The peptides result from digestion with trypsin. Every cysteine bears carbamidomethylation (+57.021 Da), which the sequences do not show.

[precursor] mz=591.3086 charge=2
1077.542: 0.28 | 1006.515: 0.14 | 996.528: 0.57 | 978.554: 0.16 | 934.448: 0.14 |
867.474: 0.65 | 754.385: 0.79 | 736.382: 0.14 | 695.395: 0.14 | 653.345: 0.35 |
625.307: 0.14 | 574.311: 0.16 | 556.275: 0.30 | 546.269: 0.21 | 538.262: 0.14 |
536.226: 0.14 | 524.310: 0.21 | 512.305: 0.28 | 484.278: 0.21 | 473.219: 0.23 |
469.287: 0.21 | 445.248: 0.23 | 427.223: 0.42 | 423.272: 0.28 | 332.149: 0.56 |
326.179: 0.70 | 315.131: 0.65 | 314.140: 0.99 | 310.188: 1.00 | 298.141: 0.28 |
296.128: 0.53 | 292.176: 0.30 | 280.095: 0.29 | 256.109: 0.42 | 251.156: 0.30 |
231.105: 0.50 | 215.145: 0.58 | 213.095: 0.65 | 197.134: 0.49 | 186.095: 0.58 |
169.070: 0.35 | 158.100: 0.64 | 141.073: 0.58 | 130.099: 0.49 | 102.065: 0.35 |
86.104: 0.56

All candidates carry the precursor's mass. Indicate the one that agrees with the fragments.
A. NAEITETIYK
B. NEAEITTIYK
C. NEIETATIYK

A - NAEITETIYK.

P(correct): 0.99
Fragment annotation: 524.310 [y4]; 653.345 [y5]; 754.385 [y6]; 867.474 [y7]; 996.528 [y8]; 315.131 [b3]; 736.382 [y6-18]